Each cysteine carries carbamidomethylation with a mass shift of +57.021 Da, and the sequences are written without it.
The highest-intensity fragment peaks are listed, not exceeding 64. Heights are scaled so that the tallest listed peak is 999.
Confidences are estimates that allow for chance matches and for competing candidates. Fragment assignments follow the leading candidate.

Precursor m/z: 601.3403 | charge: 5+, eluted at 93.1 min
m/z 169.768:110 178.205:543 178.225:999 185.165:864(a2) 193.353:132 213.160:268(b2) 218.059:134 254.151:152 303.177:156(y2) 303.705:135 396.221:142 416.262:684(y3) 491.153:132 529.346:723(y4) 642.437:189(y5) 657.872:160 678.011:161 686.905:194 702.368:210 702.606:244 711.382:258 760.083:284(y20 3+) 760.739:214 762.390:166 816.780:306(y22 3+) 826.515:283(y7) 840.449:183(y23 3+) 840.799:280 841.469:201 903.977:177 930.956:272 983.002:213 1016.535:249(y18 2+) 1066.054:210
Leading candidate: VLGTLAAVFVSHLHADHHTGLPSILLQR
Reliability: 0.90
Mods: none; Monoisotopic mass: 3001.6614 Da; Explained intensity: 44%; Backbone bonds with an ion: 10 of 27; Protein match: Zinc phosphodiesterase ELAC protein 2 (ELAC2, Q9BQ52); Organism: Homo sapiens; Measured neutral mass: 3001.665 Da

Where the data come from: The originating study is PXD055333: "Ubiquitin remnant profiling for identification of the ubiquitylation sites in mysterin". Organism of origin: Homo sapiens. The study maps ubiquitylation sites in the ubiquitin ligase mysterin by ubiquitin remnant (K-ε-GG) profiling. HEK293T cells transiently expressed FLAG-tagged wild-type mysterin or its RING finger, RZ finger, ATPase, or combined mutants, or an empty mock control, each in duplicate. The proteins had been digested by trypsin. The measurements used Orbitrap Fusion Lumos as the mass spectrometer and HCD for fragmentation.